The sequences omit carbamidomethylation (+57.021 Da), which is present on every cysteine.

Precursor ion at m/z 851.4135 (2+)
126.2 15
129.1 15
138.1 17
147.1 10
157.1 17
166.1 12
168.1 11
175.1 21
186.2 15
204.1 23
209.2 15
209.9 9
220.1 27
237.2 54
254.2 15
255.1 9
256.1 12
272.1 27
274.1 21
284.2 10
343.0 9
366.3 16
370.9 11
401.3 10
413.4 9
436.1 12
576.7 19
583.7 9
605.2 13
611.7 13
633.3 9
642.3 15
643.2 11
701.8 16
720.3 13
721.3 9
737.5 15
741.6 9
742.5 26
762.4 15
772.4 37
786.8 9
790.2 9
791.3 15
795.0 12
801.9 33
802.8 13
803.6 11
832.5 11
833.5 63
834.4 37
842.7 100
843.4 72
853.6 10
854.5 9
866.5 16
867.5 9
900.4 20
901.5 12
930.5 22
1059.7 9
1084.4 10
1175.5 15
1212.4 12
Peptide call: RDELEEGAPSQAMLR
Certainty: 98%
Other possibilities: none
PTMs: none; Elemental formula: C69H116N22O26S; Theoretical neutral mass: 1700.8152 Da; Precursor mass error: -1.6 ppm; Cleavages seen: 6 of 14; Organism: Homo sapiens
Marked peaks:
126.2 15 unassigned
129.1 15 a1+
138.1 17 unassigned
147.1 10 unassigned
157.1 17 y1-H2O+
166.1 12 unassigned
168.1 11 unassigned
175.1 21 y1+
186.2 15 unassigned
204.1 23 unassigned
209.2 15 unassigned
209.9 9 unassigned
220.1 27 unassigned
237.2 54 unassigned
254.2 15 b2-H2O+
255.1 9 unassigned
256.1 12 unassigned
272.1 27 b2+
274.1 21 unassigned
284.2 10 unassigned
343.0 9 unassigned
366.3 16 unassigned
370.9 11 unassigned
401.3 10 unassigned
413.4 9 unassigned
436.1 12 unassigned
576.7 19 unassigned
583.7 9 unassigned
605.2 13 unassigned
611.7 13 unassigned
633.3 9 unassigned
642.3 15 b12++ or y12-H2O++
643.2 11 unassigned
701.8 16 unassigned
720.3 13 unassigned
721.3 9 unassigned
737.5 15 unassigned
741.6 9 unassigned
742.5 26 unassigned
762.4 15 unassigned
772.4 37 b6+
786.8 9 unassigned
790.2 9 unassigned
791.3 15 unassigned
795.0 12 unassigned
801.9 33 unassigned
802.8 13 unassigned
803.6 11 unassigned
832.5 11 unassigned
833.5 63 unassigned
834.4 37 unassigned
842.7 100 precursor-H2O++
843.4 72 precursor-NH3++
853.6 10 unassigned
854.5 9 unassigned
866.5 16 unassigned
867.5 9 unassigned
900.4 20 b8+
901.5 12 b8+ iso1
930.5 22 y9+
1059.7 9 unassigned
1084.4 10 b10+
1175.5 15 unassigned
1212.4 12 b11+

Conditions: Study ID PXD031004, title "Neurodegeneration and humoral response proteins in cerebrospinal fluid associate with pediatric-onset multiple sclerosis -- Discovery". The sample is from Homo sapiens. Sample details: material: cerebrospinal fluid; time: first demyelinating attack. Enzyme: trypsin. Run on Orbitrap Fusion. Low-resolution MS/MS; allow 0.5 m/z on fragment masses.